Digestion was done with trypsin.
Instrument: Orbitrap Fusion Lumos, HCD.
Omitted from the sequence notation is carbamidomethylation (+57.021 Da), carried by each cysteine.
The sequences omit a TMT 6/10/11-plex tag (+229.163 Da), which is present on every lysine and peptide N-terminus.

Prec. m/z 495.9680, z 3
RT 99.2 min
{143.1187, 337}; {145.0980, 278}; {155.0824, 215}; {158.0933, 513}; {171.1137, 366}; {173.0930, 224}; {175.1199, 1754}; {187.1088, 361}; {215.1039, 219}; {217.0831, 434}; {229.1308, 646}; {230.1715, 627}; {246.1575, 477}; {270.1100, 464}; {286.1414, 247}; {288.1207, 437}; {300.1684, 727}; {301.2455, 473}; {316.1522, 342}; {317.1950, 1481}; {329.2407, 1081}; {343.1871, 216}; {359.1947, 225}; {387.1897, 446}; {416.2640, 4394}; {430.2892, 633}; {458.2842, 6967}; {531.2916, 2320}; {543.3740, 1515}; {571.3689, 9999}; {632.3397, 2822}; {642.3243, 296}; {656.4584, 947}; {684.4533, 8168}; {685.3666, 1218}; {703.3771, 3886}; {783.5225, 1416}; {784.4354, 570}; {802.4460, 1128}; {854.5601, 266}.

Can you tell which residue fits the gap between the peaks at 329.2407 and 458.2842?
The spacing comes out at 129.0435. That corresponds to glutamate (E), residue mass 129.0426.

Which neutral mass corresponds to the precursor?
It is 1484.882 Da, since (m/z − 1.00728) × 3 gives that value.

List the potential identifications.
  VELLVATDVAAR - 0.99

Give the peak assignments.
175.1199 -> y1, 246.1575 -> y2, 317.1950 -> y3, 416.2640 -> y4, 531.2916 -> y5, 632.3397 -> y6, 703.3771 -> y7, 802.4460 -> y8, 329.2407 -> b1, 458.2842 -> b2, 571.3689 -> b3, 684.4533 -> b4, 783.5225 -> b5, 854.5601 -> b6, 158.0933 -> y1-NH3, 229.1308 -> y2-NH3, 300.1684 -> y3-NH3, 685.3666 -> y7-H2O, 343.1871 -> y7-H2O++, 784.4354 -> y8-H2O, 301.2455 -> a1, 430.2892 -> a2, 543.3740 -> a3, 656.4584 -> a4, 143.1187 -> VA-CO internal, 145.0980 -> AT-CO internal, 155.0824 -> AT-H2O internal, 171.1137 -> VA internal, 173.0930 -> AT internal, 187.1088 -> DV-CO internal, 215.1039 -> DV internal, 217.0831 -> TD internal, 270.1100 -> ATD-H2O internal, 286.1414 -> DVA internal, 288.1207 -> ATD internal, 316.1522 -> TDV internal, 387.1897 -> VATD internal, 230.1715 -> cleaved tag

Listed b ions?
b1, b2, b3, b4, b5 and b6.